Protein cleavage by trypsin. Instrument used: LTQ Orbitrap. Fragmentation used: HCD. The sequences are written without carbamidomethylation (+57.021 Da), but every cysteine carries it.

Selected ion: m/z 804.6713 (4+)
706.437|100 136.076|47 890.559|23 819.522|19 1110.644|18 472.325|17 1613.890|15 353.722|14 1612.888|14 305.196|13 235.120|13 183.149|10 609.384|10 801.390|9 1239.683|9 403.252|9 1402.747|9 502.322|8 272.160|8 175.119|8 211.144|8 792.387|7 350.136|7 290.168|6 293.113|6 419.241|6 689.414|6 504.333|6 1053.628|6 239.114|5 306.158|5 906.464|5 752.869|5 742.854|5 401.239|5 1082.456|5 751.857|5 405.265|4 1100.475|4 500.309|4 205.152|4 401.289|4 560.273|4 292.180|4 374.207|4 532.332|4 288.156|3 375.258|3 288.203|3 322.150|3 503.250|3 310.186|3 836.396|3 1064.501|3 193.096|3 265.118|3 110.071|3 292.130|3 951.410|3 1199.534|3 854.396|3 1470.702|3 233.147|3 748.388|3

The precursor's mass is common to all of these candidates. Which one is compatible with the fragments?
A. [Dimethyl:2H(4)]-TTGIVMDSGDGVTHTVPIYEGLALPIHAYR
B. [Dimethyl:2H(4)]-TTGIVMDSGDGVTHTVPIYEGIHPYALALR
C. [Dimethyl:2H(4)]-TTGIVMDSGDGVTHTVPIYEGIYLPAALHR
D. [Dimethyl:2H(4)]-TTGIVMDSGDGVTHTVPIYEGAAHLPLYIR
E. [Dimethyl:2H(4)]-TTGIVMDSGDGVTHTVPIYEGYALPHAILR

Candidate E: [Dimethyl:2H(4)]-TTGIVMDSGDGVTHTVPIYEGYALPHAILR. The matched b and y ions number 10 for A, 14 for B, 10 for C, 11 for D and 19 for E.

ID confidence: 90%
Fragment ions:
110.071  H immonium
136.076  Y immonium
175.119  y1+
183.149  int. PI-CO
211.144  int. PI
235.120  int. PH
239.114  int. TH
265.118  int. YE-CO
272.160  int. TGI
288.203  y2+
292.130  int. GYA
292.180  b3+
293.113  int. YE
305.196  y5++
306.158  int. PHA
350.136  int. YEG
353.722  y6++
374.207  int. PIY
401.289  y3+
405.265  b4+
419.241  int. ALPH
472.325  y4+
503.250  int. PIYE
504.333  b5+
560.273  int. PIYEG
609.384  y5+
689.414  y6-NH3+
706.437  y6+
752.869  b15++
819.522  y7+
890.559  y8+
1053.628  y9+
1110.644  y10+
1239.683  y11+
1402.747  y12+
1612.888  y14+
1613.890  y14+ iso1